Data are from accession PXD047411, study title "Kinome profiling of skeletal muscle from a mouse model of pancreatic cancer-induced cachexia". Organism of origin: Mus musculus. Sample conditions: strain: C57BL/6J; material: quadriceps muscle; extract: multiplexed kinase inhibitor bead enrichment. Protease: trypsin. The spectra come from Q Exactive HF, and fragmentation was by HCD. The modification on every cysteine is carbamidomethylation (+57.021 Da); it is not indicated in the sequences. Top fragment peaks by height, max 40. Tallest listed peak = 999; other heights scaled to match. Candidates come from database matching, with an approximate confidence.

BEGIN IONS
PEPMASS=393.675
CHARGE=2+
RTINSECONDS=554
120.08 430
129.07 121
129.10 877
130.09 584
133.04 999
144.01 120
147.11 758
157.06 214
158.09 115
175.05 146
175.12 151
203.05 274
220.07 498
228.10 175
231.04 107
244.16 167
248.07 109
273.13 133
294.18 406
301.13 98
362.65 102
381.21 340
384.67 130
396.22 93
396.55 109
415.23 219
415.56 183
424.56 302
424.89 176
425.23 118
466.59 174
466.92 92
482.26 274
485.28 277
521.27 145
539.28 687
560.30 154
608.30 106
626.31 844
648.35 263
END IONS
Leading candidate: CSGTSFK
Confidence in the match: firm
Mods: only the fixed ones | Calculated mass: 785.3378 Da | Matched intensity: 64% | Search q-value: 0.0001 | Protein's organism: Mus musculus | Neutral mass: 785.335 Da | Residues whose order the peaks leave open: none
Peak identities: y1 147.11, y2 294.18, y3 381.21, y4 482.26, y5 539.28, y6 626.31, b2 248.07, y1-H2O 129.10, y1-NH3 130.09, y5-H2O 521.27, y6-H2O 608.30, a1 133.04, a2 220.07, precursor-H2O++ 384.67, F immonium 120.08